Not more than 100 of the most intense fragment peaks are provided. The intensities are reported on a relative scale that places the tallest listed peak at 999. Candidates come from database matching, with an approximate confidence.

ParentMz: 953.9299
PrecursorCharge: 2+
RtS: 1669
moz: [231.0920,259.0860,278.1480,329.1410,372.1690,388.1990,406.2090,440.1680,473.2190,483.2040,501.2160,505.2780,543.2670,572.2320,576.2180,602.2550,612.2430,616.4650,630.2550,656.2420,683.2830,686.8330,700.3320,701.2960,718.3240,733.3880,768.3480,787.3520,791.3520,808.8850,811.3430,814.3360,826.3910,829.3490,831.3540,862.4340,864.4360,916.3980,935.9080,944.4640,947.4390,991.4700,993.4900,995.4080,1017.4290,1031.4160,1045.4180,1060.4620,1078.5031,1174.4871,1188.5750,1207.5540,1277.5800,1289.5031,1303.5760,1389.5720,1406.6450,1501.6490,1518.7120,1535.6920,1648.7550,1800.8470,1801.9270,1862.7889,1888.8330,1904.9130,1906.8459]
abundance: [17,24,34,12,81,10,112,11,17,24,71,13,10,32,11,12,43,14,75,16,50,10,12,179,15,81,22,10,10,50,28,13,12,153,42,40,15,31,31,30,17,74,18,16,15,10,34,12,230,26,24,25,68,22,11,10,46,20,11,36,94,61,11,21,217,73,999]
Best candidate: EEIEEAQSEEDLVQMK
Chance of being right: 0.99
Close rivals: none found
Elemental formula: C78H127N19O34S
Theoretical neutral mass: 1905.8514 Da
Mass error: -3.2 ppm
Intensity explained: 73%
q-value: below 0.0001
Source protein: J domain-containing protein (PDIGIT_LOCUS5128, A0A9W4UAI9)
Protein positions: 163-178
Organism: Periconia digitata
Peaks accounted for:
* 278.1480 = y2
* 388.1990 = y3-H2O
* 406.2090 = y3
* 473.2190 = a4
* 483.2040 = b4-H2O
* 501.2160 = b4
* 505.2780 = y4
* 612.2430 = b5-H2O
* 630.2550 = b5
* 683.2830 = b6-H2O
* 701.2960 = b6
* 733.3880 = y6
* 768.3480 = y13++
* 811.3430 = b7-H2O
* 829.3490 = b7
* 862.4340 = y7
* 916.3980 = b8
* 991.4700 = y8
* 1017.4290 = a9
* 1045.4180 = b9
* 1078.5031 = y9
* 1174.4871 = b10
* 1188.5750 = y10-H2O
* 1277.5800 = y11
* 1289.5031 = b11
* 1406.6450 = y12
* 1501.6490 = b13
* 1535.6920 = y13
* 1648.7550 = y14
* 1906.8459 = prec

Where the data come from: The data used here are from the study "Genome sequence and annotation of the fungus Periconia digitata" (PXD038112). The biological material was derived from Periconia digitata. Protein cleavage by trypsin. Instrument used: timsTOF Pro.